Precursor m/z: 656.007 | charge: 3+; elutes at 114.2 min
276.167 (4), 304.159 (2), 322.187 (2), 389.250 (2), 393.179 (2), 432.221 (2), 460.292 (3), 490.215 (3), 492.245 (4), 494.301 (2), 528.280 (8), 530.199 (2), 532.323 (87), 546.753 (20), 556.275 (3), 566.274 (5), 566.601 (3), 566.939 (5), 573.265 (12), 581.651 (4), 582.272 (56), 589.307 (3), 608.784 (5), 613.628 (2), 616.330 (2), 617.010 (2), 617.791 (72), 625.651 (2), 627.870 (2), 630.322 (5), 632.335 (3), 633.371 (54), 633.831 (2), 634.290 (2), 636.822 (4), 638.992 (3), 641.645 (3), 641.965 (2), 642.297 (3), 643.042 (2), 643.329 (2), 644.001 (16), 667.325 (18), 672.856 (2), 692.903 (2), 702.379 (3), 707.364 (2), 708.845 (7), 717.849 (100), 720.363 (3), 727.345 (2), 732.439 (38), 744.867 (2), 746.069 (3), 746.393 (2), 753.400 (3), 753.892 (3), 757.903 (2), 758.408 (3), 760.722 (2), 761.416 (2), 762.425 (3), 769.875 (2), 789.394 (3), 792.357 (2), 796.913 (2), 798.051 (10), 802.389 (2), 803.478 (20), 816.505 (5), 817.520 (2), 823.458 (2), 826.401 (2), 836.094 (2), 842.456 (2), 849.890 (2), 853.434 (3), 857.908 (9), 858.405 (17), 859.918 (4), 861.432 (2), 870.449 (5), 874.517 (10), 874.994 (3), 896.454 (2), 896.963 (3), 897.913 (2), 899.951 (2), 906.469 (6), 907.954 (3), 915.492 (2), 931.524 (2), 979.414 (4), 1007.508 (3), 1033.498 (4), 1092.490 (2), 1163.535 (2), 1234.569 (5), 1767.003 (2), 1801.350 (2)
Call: QFASMEGEVLAAVTPLFR
Probability correct: 90%
Chemical formula: C89H140N22O26S
Explained intensity: 30%
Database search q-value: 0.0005
Observed mass: 1964.999 Da
Ion assignments:
322.187 → y2 +FR
532.323 → y4 +PL
633.371 → y5 +T
732.439 → y6 +V
803.478 → y7 +A
874.517 → y8 +A
494.301 → y9^2+ +L
979.414 → b9
1092.490 → b10 +L
1163.535 → b11 +A
1234.569 → b12 +A
627.870 → y12-H2O^2+
757.903 → y14-H2O^2+
758.408 → y14-H2O^2+ isotope

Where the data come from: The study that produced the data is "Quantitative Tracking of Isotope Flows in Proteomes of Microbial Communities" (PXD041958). Conditions of this sample: organism: acid mine drainage microbial community; material: biofilm; time: time point 0; setting: laboratory bioreactor, 40 °C, aerobic. Digest: trypsin. The peptide ions were fragmented by CID; the mass spectrometer was LTQ Orbitrap Velos.